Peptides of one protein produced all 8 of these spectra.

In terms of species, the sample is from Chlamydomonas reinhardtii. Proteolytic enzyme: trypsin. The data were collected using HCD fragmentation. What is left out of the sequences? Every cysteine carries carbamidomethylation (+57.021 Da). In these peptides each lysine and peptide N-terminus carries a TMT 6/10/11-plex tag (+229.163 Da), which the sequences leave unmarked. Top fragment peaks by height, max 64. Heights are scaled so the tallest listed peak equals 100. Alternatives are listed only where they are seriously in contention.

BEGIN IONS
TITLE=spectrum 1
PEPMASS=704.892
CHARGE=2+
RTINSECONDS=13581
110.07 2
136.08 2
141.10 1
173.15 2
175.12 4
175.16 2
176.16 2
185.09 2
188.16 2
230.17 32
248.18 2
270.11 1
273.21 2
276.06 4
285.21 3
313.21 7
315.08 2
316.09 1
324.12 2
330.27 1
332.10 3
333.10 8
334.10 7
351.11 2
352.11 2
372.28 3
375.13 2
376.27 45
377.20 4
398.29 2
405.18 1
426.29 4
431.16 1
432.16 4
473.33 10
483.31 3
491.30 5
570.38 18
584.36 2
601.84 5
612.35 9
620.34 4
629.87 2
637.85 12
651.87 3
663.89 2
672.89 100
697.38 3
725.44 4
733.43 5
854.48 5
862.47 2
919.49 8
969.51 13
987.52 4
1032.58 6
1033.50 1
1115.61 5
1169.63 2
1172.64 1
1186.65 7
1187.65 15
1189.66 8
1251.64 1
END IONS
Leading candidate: M[Oxidation]LGELEDK
Confidence: very high
Explained peaks:
230.17: tag ion
376.27: y1
377.20: b1
426.29: b2-CH4SO
483.31: b3-CH4SO
491.30: y2
612.35: b4-CH4SO
620.34: y3
672.89: precursor-CH4SO++
725.44: b5-CH4SO
733.43: y4
854.48: b6-CH4SO
862.47: y5
919.49: y6
969.51: b7-CH4SO
1032.58: y7
1033.50: b7

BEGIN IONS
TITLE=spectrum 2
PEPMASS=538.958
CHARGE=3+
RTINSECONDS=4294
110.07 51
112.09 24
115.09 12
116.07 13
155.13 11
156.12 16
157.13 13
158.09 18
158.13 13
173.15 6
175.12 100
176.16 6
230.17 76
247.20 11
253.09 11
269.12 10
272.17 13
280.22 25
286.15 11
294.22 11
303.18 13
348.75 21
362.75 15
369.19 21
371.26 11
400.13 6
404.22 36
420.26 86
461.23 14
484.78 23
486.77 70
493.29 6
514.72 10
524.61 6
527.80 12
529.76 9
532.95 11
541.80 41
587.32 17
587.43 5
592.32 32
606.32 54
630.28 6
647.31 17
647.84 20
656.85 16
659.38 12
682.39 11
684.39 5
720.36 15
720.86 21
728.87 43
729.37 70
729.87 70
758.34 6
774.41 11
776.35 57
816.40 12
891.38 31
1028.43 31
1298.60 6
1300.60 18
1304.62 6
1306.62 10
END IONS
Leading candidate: KHDENETQR
Confidence: very high
Explained peaks:
110.07: immonium H
112.09: immonium R-NH3
158.09: y1-NH3
175.12: y1
230.17: tag ion
253.09: int. HD
286.15: y2-NH3
294.22: b1++
303.18: y2
362.75: b2++
404.22: y3
420.26: b3++
484.78: b4++
514.72: y8++
532.95: precursor-H2O+++
541.80: b5++
587.43: b1
606.32: b6++
630.28: y5-NH3
647.31: y5
647.84: b7-H2O++
656.85: b7++
758.34: y6-H2O
776.35: y6
891.38: y7
1028.43: y8

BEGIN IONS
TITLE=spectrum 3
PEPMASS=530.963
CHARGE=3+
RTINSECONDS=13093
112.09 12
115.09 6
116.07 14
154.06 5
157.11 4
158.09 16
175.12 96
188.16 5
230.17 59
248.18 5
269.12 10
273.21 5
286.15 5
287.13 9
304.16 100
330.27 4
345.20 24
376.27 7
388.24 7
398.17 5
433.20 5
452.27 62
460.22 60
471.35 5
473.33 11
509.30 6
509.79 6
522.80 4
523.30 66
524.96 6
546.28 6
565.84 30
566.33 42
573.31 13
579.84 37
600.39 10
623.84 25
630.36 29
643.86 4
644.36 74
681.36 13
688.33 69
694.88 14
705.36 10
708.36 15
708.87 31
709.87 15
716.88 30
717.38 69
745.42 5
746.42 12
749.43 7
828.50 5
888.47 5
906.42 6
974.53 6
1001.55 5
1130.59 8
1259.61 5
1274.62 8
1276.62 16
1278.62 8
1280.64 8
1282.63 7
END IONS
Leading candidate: DDLDKLEER
Confidence: very high
Explained peaks:
112.09: immonium R-NH3
157.11: y1-H2O
158.09: y1-NH3
175.12: y1
230.17: tag ion
286.15: y2-H2O
287.13: y2-NH3
304.16: y2
345.20: b1
433.20: y3
452.27: y5++
460.22: b2
471.35: int. KL
509.79: y6++
523.30: b5++
524.96: precursor-H2O+++
546.28: y4
566.33: y7++
573.31: b3
579.84: b6++
600.39: int. KLE
623.84: y8++
644.36: b7++
688.33: b4
1001.55: y6-NH3

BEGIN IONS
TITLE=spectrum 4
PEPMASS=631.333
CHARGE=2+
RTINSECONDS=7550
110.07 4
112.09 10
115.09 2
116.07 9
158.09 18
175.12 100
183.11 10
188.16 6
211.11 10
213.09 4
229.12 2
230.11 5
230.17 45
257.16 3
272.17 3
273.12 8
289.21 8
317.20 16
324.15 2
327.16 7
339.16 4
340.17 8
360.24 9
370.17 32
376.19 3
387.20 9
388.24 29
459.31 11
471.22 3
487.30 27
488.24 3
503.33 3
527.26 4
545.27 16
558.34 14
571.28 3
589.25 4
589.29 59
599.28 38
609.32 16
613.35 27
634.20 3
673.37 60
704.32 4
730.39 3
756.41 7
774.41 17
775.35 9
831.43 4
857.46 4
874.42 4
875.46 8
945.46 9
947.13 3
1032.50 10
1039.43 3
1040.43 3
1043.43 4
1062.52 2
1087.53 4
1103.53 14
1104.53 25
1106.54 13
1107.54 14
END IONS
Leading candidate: SAVADTTPDR
Confidence: very high
Explained peaks:
112.09: immonium R-NH3
158.09: y1-NH3
175.12: y1
213.09: int. PD
230.17: tag ion
273.12: y2-NH3
289.21: a1
317.20: b1
360.24: a2
370.17: y3-NH3
387.20: y3
388.24: b2
459.31: a3
471.22: y4-NH3
487.30: b3
488.24: y4
558.34: b4
571.28: y5-H2O
589.29: y5
673.37: b5
704.32: y6
756.41: b6-H2O
774.41: b6
775.35: y7
857.46: b7-H2O
874.42: y8
875.46: b7
945.46: y9

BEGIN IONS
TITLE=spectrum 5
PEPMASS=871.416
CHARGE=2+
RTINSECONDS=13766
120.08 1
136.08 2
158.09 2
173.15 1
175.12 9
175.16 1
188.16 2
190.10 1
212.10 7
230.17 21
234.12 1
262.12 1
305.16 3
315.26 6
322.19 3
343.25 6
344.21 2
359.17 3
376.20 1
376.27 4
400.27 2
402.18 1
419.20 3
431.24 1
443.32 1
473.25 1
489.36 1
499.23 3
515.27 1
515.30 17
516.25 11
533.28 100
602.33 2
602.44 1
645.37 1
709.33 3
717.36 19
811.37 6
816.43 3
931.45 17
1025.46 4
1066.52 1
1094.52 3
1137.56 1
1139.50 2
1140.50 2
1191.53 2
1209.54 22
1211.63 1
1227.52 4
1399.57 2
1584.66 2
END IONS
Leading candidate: LGDSDVDYDPNFR
Confidence: very high
Explained peaks:
120.08: immonium F
136.08: immonium Y
158.09: y1-NH3
175.12: y1
212.10: int. PN
230.17: tag ion
234.12: int. NF-CO
262.12: int. NF
305.16: y2-NH3
315.26: a1
322.19: y2
343.25: b1
359.17: int. PNF
400.27: b2
419.20: y3-NH3
515.27: y4-H2O
515.30: b3
516.25: y4-NH3
533.28: y4
602.33: b4
717.36: b5
811.37: y6
816.43: b6
931.45: b7
1025.46: y8
1066.52: a8
1094.52: b8
1191.53: b9-H2O
1209.54: b9
1227.52: y10
1399.57: y12

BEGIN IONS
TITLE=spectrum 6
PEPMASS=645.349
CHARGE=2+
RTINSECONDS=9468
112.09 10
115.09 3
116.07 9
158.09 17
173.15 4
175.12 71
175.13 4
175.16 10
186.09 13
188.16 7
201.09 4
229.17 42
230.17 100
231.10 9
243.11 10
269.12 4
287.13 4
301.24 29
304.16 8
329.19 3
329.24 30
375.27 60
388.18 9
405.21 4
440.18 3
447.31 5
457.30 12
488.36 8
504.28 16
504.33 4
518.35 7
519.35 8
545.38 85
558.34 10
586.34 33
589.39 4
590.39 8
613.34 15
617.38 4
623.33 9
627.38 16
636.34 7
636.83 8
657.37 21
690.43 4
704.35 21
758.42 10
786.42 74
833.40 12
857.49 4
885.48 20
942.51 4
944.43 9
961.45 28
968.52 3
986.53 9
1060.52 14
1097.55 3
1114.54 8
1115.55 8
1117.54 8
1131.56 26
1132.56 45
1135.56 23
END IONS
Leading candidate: VQEAEVTER
Confidence: very high
Explained peaks:
112.09: immonium R-NH3
158.09: y1-NH3
175.12: y1
201.09: int. EA
230.17: tag ion
231.10: int. TE
287.13: y2-NH3
301.24: a1
304.16: y2
329.24: b1
388.18: y3-NH3
405.21: y3
457.30: b2
504.28: y4
558.34: a3
586.34: b3
636.34: precursor-H2O++
636.83: precursor-NH3++
657.37: b4
704.35: y6
758.42: a5
786.42: b5
833.40: y7
857.49: a6
885.48: b6
944.43: y8-NH3
961.45: y8
968.52: b7-H2O
986.53: b7

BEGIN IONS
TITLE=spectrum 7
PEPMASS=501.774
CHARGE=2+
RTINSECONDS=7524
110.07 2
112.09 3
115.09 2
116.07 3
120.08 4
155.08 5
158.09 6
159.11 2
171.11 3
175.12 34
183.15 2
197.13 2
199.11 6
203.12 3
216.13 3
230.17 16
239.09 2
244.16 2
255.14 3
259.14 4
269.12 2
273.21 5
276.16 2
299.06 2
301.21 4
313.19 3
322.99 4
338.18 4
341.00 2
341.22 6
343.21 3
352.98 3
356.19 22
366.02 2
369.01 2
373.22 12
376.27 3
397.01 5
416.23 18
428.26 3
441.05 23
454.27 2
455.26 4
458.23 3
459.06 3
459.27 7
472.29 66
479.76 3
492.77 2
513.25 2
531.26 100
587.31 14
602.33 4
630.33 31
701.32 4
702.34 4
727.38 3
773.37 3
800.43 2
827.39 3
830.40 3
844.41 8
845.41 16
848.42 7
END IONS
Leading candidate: ADDVPTR
Confidence: very high
Explained peaks:
112.09: immonium R-NH3
158.09: y1-NH3
171.11: int. PT-CO
175.12: y1
197.13: int. VP
199.11: int. PT
230.17: tag ion
259.14: y2-NH3
273.21: a1
276.16: y2
301.21: b1
356.19: y3-NH3
373.22: y3
416.23: b2
454.27: y4-H2O
455.26: y4-NH3
472.29: y4
492.77: precursor-H2O++
513.25: b3-H2O
531.26: b3
587.31: y5
602.33: a4
630.33: b4
702.34: y6
727.38: b5

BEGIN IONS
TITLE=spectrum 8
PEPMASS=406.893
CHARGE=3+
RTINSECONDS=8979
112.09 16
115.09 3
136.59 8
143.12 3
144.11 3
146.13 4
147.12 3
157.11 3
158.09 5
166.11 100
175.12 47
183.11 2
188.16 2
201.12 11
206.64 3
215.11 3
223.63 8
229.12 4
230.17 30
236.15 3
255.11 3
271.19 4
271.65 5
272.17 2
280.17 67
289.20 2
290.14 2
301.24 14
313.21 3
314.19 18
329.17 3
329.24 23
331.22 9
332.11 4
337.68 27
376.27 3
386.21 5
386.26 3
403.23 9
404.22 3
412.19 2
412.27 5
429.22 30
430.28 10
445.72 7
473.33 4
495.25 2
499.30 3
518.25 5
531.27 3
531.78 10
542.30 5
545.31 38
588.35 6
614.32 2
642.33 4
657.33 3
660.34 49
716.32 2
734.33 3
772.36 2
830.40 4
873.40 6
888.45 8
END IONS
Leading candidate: VTDDLDRR
Confidence: very high
Explained peaks:
112.09: immonium R-NH3
157.11: y1-H2O
158.09: y1-NH3
166.11: y2++
175.12: y1
201.12: int. DL-CO
215.11: y3-NH3++
223.63: y3++
229.12: int. DL
230.17: tag ion
271.65: y4-NH3++
280.17: y4++
301.24: a1
313.21: y2-H2O
314.19: y2-NH3
329.17: y5-NH3++
329.24: b1
331.22: y2
332.11: int. TDD
337.68: y5++
412.27: b2-H2O
429.22: y3-NH3
430.28: b2
445.72: y7++
542.30: y4-NH3
545.31: b3
642.33: b4-H2O
657.33: y5-NH3
660.34: b4
772.36: y6-NH3
873.40: y7-NH3
888.45: b6

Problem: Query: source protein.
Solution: AAA+ ATPase domain-containing protein (CHLRE_14g627576v5, A0A2K3CYE9).